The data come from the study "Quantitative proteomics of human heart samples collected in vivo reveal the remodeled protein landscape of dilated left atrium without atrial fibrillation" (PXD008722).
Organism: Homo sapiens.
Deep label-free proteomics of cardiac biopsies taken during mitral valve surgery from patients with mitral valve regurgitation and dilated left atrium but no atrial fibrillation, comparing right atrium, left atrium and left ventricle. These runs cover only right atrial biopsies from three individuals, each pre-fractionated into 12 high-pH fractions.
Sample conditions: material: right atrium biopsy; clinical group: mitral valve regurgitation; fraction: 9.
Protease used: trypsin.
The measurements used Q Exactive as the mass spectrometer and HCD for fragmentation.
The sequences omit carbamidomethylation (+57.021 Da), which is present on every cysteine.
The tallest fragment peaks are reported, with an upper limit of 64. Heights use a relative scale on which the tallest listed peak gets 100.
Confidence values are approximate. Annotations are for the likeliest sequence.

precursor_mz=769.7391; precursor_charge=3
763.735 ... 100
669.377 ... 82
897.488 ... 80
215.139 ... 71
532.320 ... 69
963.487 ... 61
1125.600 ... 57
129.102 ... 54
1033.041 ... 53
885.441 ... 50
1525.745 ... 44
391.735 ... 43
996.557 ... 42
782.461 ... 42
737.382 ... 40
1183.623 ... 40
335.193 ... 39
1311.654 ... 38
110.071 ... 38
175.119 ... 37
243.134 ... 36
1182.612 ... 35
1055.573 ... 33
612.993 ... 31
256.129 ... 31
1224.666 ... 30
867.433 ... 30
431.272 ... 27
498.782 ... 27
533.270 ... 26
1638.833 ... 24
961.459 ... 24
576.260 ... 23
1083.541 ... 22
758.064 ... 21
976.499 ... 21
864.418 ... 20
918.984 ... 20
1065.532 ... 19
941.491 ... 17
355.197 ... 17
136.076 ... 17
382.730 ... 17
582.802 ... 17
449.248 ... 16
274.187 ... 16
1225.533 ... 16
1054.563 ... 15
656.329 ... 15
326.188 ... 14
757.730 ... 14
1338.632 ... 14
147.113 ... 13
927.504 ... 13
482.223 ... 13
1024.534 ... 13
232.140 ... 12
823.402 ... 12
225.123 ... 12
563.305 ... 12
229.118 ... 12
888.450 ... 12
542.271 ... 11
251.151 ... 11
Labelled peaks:
175.119  y1 +R
232.140  y2 +G
431.272  y4 +AK
532.320  y5 +T
669.377  y6 +H
335.193  y6^2
782.461  y7 +L
391.735  y7^2
897.488  y8 +D
449.248  y8^2
996.557  y9 +V
498.782  y9^2
1125.600  y10 +E
563.305  y10^2
1224.666  y11 +V
918.984  y17^2
976.499  y18^2 +D
1033.041  y19^2 +L
243.134  b2 +EI
885.441  b8
1083.541  b10 +PT
542.271  b10^2
1182.612  b11 +V
1311.654  b12 +E
656.329  b12^2
1525.745  b14 +VD
1638.833  b15 +L
888.450  b16^2 +H
326.188  y6-H2O^2
382.730  y7-H2O^2
1024.534  y19-NH3^2
225.123  b2-H2O
867.433  b8-H2O
1065.532  b10-H2O
533.270  b10-H2O^2
582.802  b11-H2O^2
215.139  a2
763.735  precursor-H2O^3
229.118  internal LD
251.151  internal LH
110.071  imm(H)
1183.623  b11+i
Best hit: EILDSRGNPTVEVDLHTAKGR, probability 0.99
Elemental formula: C97H163N31O34; Calculated mass: 2306.1979 Da; Mass error: -1.0 ppm; Share of listed intensity explained: 73%; Bonds covered: 14 of 20; Protein match: Beta-enolase (ENO3, P13929); Position in protein: 10-30; Neutral mass: 2306.195 Da